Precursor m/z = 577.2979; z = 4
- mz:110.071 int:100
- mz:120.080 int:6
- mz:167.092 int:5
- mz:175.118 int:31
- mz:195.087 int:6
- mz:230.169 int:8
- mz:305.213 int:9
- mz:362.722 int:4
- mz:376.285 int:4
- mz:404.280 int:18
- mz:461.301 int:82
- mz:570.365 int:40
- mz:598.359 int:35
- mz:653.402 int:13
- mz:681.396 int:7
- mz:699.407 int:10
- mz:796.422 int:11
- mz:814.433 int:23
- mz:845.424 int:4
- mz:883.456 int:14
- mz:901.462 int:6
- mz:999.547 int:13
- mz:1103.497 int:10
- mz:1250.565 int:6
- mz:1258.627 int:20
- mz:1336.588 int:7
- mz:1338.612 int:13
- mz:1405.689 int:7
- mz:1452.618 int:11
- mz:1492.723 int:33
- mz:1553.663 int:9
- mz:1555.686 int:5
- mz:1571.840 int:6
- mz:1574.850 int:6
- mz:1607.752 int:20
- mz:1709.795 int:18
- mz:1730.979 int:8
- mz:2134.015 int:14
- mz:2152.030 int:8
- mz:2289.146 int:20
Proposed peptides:
1. (tmtpro)-VGHTDSFGSDK(tmtpro)YNDR, almost certain
Monoisotopic mass: 2305.1584 Da; Error: +1.8 ppm; Matched intensity: 75%; Cleavages seen: 9 of 14
Peaks accounted for: 110.071 [immonium H] | 120.080 [immonium F] | 167.092 [int(GH-CO)] | 175.118 [y1] | 195.087 [int(GH)] | 305.213 [cleaved tag] | 376.285 [a1] | 404.280 [b1] | 461.301 [b2] | 570.365 [a3] | 598.359 [b3] | 681.396 [b4-H2O] | 699.407 [b4] | 796.422 [b5-H2O] | 814.433 [b5] | 883.456 [b6-H2O] | 901.462 [b6] | 999.547 [y5] | 1258.627 [y8] | 1405.689 [y9] | 1492.723 [y10] | 1607.752 [y11]

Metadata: Cleavage enzyme: trypsin. The experiment used Orbitrap Exploris 480 as its mass spectrometer. The software merged each recognised isotope cluster into one peak at charge 1.